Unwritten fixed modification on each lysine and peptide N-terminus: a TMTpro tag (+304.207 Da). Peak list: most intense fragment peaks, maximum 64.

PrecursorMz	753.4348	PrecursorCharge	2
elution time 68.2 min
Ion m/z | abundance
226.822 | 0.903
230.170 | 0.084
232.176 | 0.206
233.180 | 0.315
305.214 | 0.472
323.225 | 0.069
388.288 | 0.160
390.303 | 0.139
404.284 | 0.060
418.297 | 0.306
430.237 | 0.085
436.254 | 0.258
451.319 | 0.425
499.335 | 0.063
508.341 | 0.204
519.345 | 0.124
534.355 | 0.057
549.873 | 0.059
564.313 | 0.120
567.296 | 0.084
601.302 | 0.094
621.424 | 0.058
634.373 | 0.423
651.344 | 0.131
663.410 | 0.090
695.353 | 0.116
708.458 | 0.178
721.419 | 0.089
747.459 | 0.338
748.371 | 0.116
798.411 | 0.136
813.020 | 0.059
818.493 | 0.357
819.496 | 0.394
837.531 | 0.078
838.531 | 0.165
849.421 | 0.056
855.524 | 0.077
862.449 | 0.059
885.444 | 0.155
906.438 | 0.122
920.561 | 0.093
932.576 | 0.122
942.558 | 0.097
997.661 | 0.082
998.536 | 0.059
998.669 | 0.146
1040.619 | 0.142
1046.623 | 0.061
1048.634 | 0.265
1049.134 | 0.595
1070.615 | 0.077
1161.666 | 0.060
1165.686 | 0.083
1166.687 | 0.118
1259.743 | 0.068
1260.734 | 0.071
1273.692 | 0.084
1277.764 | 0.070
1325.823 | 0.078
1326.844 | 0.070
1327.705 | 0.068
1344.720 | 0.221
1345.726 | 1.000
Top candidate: MQSFSLGK (very strong)
PTMs: only the fixed ones
Molecular formula: C55[13C]14H114N12[15N]4O18S
Precursor mass error: -1.2 ppm
Explained intensity: 22%
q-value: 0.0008
Measured neutral mass: 1504.855 Da
Cleavage: one end was not made by the enzyme
Order taken from the database: none
Peak annotations:
y1 451.319
y2 508.341
y3 621.424
y4 708.458
y5 855.524
y6 942.558
y7 1070.615
b1 436.254
b2 564.313
b3 651.344
b4 798.411
b5 885.444
b6 998.536
whole tag 305.214

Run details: Proteins were cut into peptides with trypsin. The measurements were made on Orbitrap Fusion Lumos.